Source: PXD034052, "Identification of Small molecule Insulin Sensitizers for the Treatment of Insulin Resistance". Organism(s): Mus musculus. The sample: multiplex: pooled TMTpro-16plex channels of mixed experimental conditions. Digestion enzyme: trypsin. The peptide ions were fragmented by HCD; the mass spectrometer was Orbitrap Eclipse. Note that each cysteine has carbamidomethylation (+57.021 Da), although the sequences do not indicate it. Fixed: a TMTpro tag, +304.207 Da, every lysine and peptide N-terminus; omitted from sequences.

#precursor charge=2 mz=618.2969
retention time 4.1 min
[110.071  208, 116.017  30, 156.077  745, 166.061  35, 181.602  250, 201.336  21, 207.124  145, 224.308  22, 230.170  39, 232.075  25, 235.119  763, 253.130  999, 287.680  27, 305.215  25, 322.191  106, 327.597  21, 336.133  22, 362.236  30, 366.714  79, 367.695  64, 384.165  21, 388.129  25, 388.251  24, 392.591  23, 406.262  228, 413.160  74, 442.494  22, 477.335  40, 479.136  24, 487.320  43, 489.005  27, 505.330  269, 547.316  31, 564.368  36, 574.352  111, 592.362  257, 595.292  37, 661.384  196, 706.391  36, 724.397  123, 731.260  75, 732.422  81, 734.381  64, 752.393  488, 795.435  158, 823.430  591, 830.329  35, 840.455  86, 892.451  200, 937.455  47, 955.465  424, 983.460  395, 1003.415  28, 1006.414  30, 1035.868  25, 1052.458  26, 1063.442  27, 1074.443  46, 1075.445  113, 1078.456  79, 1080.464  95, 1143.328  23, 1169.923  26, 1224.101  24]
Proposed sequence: TVSCACPH
Confidence in the match: 99%
Close rivals: none close
Modified residues: only the fixed ones
Elemental formula: C44[13C]7H83N13[15N]2O16S2
Theoretical neutral mass: 1234.5759 Da
Mass error: +2.7 ppm
Intensity explained: 73%
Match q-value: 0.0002
Species: Mus musculus
Precursor neutral mass: 1234.579 Da
Termini: one end was not made by the enzyme
Residues whose order the peaks leave open: none
Ions assigned:
Imm-H: 110.071
y1: 156.077
int CA: 232.075
y2-H2O: 235.119
y2: 253.130
whole tag: 305.215
b1: 406.262
y3: 413.160
a2: 477.335
int SCAC: 479.136
b2-H2O: 487.320
b2: 505.330
a3: 564.368
b3-H2O: 574.352
b3: 592.362
a4: 724.397
y6: 731.260
b4-H2O: 734.381
b4: 752.393
a5: 795.435
b5: 823.430
y7: 830.329
a6: 955.465
b6: 983.460